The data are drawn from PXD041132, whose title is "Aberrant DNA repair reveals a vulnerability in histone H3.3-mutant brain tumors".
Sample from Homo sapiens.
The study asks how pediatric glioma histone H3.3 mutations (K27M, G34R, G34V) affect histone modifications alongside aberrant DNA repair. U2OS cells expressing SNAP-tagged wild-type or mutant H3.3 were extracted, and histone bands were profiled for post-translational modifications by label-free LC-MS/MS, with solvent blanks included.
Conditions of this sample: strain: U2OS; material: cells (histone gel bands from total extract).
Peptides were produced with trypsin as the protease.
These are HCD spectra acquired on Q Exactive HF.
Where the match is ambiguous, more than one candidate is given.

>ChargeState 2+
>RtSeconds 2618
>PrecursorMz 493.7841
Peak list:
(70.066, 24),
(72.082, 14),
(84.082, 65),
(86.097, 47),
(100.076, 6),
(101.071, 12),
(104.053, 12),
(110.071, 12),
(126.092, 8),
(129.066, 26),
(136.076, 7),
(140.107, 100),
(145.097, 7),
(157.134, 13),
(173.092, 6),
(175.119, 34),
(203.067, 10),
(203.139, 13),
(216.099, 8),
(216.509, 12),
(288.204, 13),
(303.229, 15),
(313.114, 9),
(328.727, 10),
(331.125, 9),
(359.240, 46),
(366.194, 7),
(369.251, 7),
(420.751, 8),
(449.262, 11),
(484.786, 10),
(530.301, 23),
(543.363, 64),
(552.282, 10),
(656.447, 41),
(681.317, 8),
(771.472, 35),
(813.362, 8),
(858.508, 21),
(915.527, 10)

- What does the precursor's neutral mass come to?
  The expression (m/z − 1.00728) × 2 evaluates to 985.554 Da.

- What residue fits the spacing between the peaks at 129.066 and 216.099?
  Gap: 87.033 | Match: serine (S) | Residue mass: 87.032

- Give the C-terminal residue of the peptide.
  R, arginine.

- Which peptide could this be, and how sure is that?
  1. AGSDLK[+56.0262]ALR | 90%

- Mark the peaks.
  86.10,Imm-L/I
101.07,a2
129.07,b2
175.12,y1
203.07,int SD
216.10,b3
288.20,y2
313.11,b4-H2O
328.73,y5 2+
331.13,b4
359.24,y3
369.25,int LK[+56.0262]A
420.75,y7-H2O 2+
449.26,y8-H2O 2+
484.79,prec-H2O 2+
543.36,y4
656.45,y5
771.47,y6
858.51,y7
915.53,y8

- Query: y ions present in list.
  y1, y2, y3, y4, y5, y6, y7 and y8.

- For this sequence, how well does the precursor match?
  The calculated m/z comes out at 493.7851, for an error of -2.0 ppm.

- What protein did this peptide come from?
  Ribonuclease P protein subunit p30 (RPP30, P78346), residues 11 to 19.

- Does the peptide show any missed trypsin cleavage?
  Zero.